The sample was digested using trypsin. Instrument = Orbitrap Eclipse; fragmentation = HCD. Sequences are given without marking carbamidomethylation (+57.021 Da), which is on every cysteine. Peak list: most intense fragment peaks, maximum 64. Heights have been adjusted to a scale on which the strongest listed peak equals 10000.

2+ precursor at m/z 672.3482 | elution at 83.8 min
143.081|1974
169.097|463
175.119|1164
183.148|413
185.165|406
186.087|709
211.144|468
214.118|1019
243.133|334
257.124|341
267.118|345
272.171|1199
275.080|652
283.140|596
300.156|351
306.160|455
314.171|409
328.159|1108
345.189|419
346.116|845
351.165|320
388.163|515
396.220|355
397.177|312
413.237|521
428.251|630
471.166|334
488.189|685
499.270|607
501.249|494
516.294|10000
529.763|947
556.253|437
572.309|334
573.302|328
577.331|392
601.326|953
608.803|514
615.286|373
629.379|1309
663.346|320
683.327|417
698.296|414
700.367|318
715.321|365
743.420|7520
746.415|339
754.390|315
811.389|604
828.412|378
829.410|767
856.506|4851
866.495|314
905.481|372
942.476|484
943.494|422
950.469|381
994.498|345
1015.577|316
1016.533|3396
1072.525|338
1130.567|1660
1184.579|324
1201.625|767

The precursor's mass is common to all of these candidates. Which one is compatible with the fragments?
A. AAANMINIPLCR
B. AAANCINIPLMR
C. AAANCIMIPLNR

B, namely AAANCINIPLMR.

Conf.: 99%
Annotation: 143.081 -> b2, 175.119 -> y1, 183.148 -> internal IP-CO, 186.087 -> internal AN, 211.144 -> internal IP, 214.118 -> b3, 257.124 -> internal AAN, 275.080 -> internal NC, 306.160 -> y2, 328.159 -> b4, 346.116 -> internal ANC, 388.163 -> internal NCI, 471.166 -> b5-NH3, 488.189 -> b5, 499.270 -> y4-NH3, 501.249 -> internal CINI, 516.294 -> y4, 629.379 -> y5, 663.346 -> precursor-H2O++, 698.296 -> b7-NH3, 715.321 -> b7, 743.420 -> y6, 811.389 -> b8-NH3, 828.412 -> b8, 856.506 -> y7, 1016.533 -> y8, 1130.567 -> y9, 1184.579 -> y10-NH3, 1201.625 -> y10